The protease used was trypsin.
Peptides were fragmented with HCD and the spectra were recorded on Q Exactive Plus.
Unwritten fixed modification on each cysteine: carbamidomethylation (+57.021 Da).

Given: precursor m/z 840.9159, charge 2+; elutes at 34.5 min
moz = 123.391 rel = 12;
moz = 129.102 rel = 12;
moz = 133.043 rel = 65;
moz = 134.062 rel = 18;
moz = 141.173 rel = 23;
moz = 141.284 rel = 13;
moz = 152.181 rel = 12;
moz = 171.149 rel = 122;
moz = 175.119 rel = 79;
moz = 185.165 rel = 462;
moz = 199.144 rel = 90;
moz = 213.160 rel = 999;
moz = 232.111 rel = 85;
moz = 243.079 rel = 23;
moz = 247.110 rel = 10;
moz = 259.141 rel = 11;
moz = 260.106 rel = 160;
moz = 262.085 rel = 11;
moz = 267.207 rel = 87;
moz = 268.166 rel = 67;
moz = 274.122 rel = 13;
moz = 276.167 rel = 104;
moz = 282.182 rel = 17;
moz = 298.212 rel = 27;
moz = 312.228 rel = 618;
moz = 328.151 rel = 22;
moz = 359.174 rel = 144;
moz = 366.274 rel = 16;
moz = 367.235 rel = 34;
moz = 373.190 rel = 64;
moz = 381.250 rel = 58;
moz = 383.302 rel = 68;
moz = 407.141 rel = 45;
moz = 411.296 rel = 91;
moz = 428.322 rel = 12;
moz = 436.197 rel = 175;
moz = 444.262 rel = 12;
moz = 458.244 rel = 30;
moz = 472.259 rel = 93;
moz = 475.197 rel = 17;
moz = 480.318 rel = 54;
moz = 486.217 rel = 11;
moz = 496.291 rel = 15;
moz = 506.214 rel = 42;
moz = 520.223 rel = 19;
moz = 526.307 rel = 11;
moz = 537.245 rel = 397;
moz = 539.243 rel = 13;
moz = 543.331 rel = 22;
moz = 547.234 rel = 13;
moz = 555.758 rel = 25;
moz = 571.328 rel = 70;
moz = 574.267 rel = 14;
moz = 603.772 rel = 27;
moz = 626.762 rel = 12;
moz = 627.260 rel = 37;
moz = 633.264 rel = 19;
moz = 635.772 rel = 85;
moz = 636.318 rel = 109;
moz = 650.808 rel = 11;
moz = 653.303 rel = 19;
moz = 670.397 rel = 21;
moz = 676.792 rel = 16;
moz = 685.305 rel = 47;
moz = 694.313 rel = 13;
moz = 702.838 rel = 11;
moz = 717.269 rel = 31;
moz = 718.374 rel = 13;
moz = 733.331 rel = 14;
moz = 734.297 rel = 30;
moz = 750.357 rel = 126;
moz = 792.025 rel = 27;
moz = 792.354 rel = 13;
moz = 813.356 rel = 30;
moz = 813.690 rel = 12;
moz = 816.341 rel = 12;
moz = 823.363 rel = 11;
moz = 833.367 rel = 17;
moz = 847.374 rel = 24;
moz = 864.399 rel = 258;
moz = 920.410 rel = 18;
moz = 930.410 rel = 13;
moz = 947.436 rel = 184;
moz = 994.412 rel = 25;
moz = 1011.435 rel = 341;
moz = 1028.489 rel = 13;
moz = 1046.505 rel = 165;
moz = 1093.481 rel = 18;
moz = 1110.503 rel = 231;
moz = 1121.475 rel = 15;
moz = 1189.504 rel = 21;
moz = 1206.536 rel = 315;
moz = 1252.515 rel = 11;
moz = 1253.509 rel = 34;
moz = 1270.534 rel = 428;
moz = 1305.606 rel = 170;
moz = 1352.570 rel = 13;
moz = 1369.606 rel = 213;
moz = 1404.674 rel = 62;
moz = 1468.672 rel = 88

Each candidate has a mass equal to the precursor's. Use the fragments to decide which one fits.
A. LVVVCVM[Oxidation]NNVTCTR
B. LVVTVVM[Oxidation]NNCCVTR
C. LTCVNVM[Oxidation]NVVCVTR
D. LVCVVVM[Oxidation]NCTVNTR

Option: A; peptide: LVVVCVM[Oxidation]NNVTCTR. Matched b and y fragment ions: 20 for A, 7 for B, 2 for C and 14 for D.

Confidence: 99%
Explained peaks:
* 175.119 = y1+ +R
* 276.167 = y2+ +T
* 436.197 = y3+ +C
* 537.245 = y4+ +T
* 636.318 = y5+ +V
* 750.357 = y6+ +N
* 864.399 = y7+ +N
* 1011.435 = y8+ +M[Oxidation]
* 1110.503 = y9+ +V
* 555.758 = y9++
* 1270.534 = y10+ +C
* 635.772 = y10++
* 1369.606 = y11+ +V
* 685.305 = y11++
* 1468.672 = y12+ +V
* 213.160 = b2+ +LV
* 312.228 = b3+ +V
* 411.296 = b4+ +V
* 571.328 = b5+ +C
* 670.397 = b6+ +V
* 259.141 = y2-NH3+
* 520.223 = y4-NH3+
* 733.331 = y6-NH3+
* 847.374 = y7-NH3+
* 947.436 = y8-CH4SO+
* 994.412 = y8-NH3+
* 1046.505 = y9-CH4SO+
* 1093.481 = y9-NH3+
* 1206.536 = y10-CH4SO+
* 1252.515 = y10-H2O+
* 1253.509 = y10-NH3+
* 603.772 = y10-CH4SO++
* 626.762 = y10-H2O++
* 627.260 = y10-NH3++
* 1305.606 = y11-CH4SO+
* 1352.570 = y11-NH3+
* 653.303 = y11-CH4SO++
* 676.792 = y11-NH3++
* 1404.674 = y12-CH4SO+
* 1028.489 = b9-NH3+
* 185.165 = a2+
* 383.302 = a4+
* 543.331 = a5+
* 171.149 = int(VV-CO)
* 199.144 = int(VV)
* 232.111 = int(VC-CO)
* 247.110 = int(VM[Oxidation])
* 260.106 = int(VC)
* 262.085 = int(M[Oxidation]N)
* 298.212 = int(VVV)
* 359.174 = int(VVC)
* 407.141 = int(CVM[Oxidation])
* 458.244 = int(VVVC)
* 475.197 = int(VM[Oxidation]NN)
* 506.214 = int(VCVM[Oxidation])
* 133.043 = immonium C(cam)